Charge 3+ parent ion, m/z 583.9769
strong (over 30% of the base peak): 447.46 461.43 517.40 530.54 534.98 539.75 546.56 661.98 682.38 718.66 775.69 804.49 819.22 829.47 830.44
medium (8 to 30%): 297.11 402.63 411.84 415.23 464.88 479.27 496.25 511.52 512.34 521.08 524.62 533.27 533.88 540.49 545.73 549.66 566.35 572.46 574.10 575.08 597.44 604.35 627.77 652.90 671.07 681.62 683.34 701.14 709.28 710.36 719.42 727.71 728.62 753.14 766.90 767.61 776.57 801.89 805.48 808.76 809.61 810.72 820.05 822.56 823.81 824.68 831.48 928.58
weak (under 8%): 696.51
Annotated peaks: 297.11 y2, 682.38 y6, 829.47 y7, 415.23 y7++, 928.58 y8, 464.88 y8++, 533.27 y9++, 597.44 y10++, 661.98 y11++, 718.66 y12++, 775.69 y13++, 517.40 y13+++, 819.22 y14++, 546.56 y14+++, 822.56 b7, 411.84 b7++, 461.43 b8++, 534.98 b9++, 671.07 b12++, 727.71 b13++, 539.75 b14+++, 683.34 y6 iso1, 830.44 y7 iso1
Candidate: LSNLEKHVFGSKLYD
Certainty: firm
Could also be: nothing close
Mods: none
Elemental formula: C80H124N20O24
Calculated monoisotopic mass: 1748.9097 Da
Bond coverage: 12 of 14
Order not shown by the fragments: G10-K12

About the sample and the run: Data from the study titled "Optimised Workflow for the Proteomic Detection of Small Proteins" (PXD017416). Organism of origin: Bacillus subtilis subsp. subtilis str. 168. The sample: strain: 168 trp+; material: cells (intracellular proteins); extract: Arg-C digest; method: LTQ Orbitrap Elite, CID. The experiment used CID for fragmentation. MS2 resolution: low (0.5 m/z tolerance).